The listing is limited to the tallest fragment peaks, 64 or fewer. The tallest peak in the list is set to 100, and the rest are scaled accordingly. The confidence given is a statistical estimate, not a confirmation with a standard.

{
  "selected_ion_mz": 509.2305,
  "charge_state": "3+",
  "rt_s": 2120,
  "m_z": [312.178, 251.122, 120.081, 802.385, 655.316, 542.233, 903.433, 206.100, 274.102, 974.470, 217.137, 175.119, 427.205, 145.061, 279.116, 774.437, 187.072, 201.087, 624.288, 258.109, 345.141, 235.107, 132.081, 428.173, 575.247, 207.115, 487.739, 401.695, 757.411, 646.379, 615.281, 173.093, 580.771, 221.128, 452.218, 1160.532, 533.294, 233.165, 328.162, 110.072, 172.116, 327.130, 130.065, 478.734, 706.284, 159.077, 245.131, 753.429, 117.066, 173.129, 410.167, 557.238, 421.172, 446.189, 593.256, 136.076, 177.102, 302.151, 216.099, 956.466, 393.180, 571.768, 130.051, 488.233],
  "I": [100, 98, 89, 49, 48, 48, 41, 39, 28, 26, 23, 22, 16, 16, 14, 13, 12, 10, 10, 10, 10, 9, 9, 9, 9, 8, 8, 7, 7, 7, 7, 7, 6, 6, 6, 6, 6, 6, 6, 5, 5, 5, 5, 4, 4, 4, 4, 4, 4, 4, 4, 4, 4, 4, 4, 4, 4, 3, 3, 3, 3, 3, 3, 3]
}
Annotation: y1 +R (175.12), y2 +H (312.18), y3 +D (427.21), y4 +D (542.23), y5 +I (655.32), y5(2+) (328.16), y6 +F (802.39), y6(2+) (401.70), y7 +T (903.43), y7(2+) (452.22), y8 +A (974.47), y8(2+) (487.74), y10 +GE (1160.53), y10(2+) (580.77), y11(2+) +S (624.29), b2 +MF (279.12), y6-17(2+) (393.18), y8-18 (956.47), y8-18(2+) (478.73), y10-18(2+) (571.77), y11-18(2+) (615.28), b7-18 (706.28), a2 (251.12), internal SG-28 (117.07), internal SG (145.06), internal GE-28 (159.08), internal AT (173.09), internal GE (187.07), internal EA (201.09), internal FS-28 (207.12), internal FS (235.11), internal GEA (258.11), internal SGE (274.10), internal SGEA (345.14), internal FSGE (421.17), Imm-H (110.07), Imm-F (120.08), y8(2+) 13C (488.23)
Hits:
#1 MFSGEATFIDDHR [near certain, 99%]
Precursor mass error: +1.9 ppm
Source protein: Soluble pyridine nucleotide transhydrogenase (sthA, Q7MBG9)
Protein's organism: Photorhabdus laumondii
Measured neutral mass: 1524.670 Da
Stretches of unproven order: M1-F2, G4-E5

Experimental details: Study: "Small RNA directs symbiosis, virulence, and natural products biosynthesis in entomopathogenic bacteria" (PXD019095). Source species: Photorhabdus laumondii. The sample was digested using trypsin. Acquisition was done on Q Exactive.